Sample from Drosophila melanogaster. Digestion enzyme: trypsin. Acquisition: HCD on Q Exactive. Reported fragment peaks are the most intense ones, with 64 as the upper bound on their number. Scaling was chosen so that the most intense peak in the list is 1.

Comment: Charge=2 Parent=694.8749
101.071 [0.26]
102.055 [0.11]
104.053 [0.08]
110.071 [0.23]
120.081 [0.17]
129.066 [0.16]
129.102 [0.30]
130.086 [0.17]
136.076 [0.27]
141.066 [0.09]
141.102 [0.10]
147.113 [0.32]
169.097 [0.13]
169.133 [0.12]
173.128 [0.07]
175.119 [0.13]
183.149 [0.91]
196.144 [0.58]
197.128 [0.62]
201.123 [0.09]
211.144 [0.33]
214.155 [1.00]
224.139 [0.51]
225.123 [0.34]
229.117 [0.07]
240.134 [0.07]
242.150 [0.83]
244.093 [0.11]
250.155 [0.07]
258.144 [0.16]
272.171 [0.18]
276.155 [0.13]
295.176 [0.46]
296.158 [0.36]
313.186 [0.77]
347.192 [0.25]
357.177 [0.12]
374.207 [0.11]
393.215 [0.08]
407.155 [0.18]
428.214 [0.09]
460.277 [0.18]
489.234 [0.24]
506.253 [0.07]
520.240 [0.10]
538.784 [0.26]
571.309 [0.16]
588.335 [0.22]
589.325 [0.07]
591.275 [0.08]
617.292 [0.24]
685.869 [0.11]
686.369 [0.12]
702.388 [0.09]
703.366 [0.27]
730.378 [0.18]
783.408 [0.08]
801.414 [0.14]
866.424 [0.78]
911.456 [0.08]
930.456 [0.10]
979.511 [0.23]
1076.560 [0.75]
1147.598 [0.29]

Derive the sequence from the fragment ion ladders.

With m/z 694.8749 and charge 2+, the precursor has a neutral mass of 1387.735 Da.

y ions: C-terminus first, starting mass water plus a proton (19.018):
y1 147.113: +128.095 = K
y2 276.155: +129.042 = E
y3 347.192: +71.037 = A
y4 460.277: +113.085 = L/I
y5 588.335: +128.058 = Q
y6 703.366: +115.031 = D
y7 866.424: +163.058 = Y
y8 979.511: +113.087 = L/I
y9 1076.560: +97.049 = P
y10 1147.598: +71.038 = A
Delta mass, final y ion to intact peptide (MH+): 241.14 = a gap that fits L/I + Q (order open)

Here is the b series, read from the N-terminus and starting from a proton (1.007):
b2 242.150: +241.143 = a gap that fits L/I + Q (order open)
b3 313.186: +71.036 = A
b? 801.414: +488.228 = a gap (residues unknown)

Sequence with mass gaps: <241.143>APLYDQLAEK. Any L could be I.

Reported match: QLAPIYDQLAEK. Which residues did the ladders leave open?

- QL: calculated 241.143, observed 241.143
Total: 1387.735 Da calculated, 1387.735 Da from the precursor.

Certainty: 99%
Interpreted peaks:
* 101.071 = a1
* 102.055 = immonium E
* 129.102 = y1-H2O
* 130.086 = y1-NH3
* 136.076 = immonium Y
* 141.102 = internal-AP-CO
* 147.113 = y1
* 169.097 = internal-AP
* 183.149 = internal-PI-CO
* 211.144 = internal-PI
* 214.155 = a2
* 224.139 = b2-H2O
* 225.123 = b2-NH3
* 242.150 = b2
* 244.093 = internal-DQ
* 258.144 = y2-H2O
* 276.155 = y2
* 295.176 = b3-H2O
* 296.158 = b3-NH3
* 313.186 = b3
* 347.192 = y3
* 357.177 = internal-DQL
* 374.207 = internal-PIY
* 393.215 = b4-NH3
* 407.155 = internal-YDQ
* 428.214 = internal-DQLA
* 460.277 = y4
* 489.234 = internal-PIYD
* 520.240 = internal-IYDQ
* 538.784 = y9++
* 571.309 = y5-NH3
* 588.335 = y5
* 617.292 = internal-PIYDQ
* 685.869 = parent-H2O++
* 686.369 = parent-H2O++ iso1
* 703.366 = y6
* 730.378 = internal-PIYDQL
* 783.408 = b7-H2O
* 801.414 = b7
* 866.424 = y7
* 911.456 = b8-H2O
* 979.511 = y8
* 1076.560 = y9
* 1147.598 = y10